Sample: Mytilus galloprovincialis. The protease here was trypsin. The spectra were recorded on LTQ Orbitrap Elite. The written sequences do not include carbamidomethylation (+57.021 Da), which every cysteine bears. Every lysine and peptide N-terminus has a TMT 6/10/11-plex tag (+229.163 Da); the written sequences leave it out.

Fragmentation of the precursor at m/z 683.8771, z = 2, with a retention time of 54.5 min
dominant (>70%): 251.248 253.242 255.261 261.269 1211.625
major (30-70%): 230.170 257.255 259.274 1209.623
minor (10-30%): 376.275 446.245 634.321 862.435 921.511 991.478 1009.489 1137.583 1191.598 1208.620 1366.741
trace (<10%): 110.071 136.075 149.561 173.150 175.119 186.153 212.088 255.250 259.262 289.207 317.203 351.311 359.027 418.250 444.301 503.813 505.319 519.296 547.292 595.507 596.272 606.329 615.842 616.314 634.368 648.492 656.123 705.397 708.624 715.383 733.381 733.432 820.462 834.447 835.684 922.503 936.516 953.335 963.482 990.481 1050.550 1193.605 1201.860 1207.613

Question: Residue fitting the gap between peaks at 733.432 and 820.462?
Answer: A gap of 87.030 fits serine (S), residue mass 87.032.

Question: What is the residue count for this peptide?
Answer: 8 residues in total.

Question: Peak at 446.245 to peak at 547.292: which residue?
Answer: A gap of 101.047 fits threonine (T), residue mass 101.048.

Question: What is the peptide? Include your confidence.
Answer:
1) SETSVEEK: 0.99

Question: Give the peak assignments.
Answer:
y1+	376.275
y2+	505.319
y3+	634.368
y4+	733.432
y5+	820.462
y6+	921.511
y7+	1050.550
b1+	317.203
b2+	446.245
b3+	547.292
b4+	634.321
b6+	862.435
b7+	991.478
b4-H2O+	616.314
b5-H2O+	715.383
a1+	289.207
a2+	418.250
a3+	519.296
a4+	606.329
a6+	834.447
a7+	963.482
prec+	1366.741
tag ion	230.170

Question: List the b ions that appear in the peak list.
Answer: b1, b2, b3, b4, b6 and b7.

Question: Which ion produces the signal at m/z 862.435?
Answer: The ion at m/z 862.435 is b6+, corresponding to the first 6 residues (SETSVE), charge 1+.